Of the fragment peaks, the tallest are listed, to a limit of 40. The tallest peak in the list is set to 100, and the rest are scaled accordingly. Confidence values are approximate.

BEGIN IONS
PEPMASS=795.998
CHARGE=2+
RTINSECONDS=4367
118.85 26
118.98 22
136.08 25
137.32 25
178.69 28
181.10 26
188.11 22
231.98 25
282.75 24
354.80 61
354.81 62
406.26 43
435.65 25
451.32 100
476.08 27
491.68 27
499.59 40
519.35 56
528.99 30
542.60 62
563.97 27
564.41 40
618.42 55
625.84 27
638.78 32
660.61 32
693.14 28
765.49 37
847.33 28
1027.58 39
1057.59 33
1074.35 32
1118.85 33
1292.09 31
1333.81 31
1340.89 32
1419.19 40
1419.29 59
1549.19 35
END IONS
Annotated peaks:
mz,ion
451.32,y1
564.41,y2
406.26,b1
519.35,b2
618.42,b3
765.49,b4
1027.58,b6
Assignment: (tmtpro)-TLVFFDLK(tmtpro)
Match confidence: 98%
Mods: a TMTpro tag on the N-terminus and a TMTpro tag on K8
Formula: C65[13C]14H125N11[15N]4O18
Calculated mass: 1589.9678 Da
Intensity explained: 26%
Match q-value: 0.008
Organism: Mus musculus
Neutral mass: 1589.981 Da
Stretches of unproven order: F5-D6

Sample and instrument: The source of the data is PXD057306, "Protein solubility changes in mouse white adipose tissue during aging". The sample was obtained from Mus musculus. Experimental condition: run type: fraction series; material: white adipose tissue; fraction: basic pH reverse phase fraction 12. Enzymatic digestion was performed using trypsin. Note that the data were acquired on Q Exactive HF with HCD fragmentation.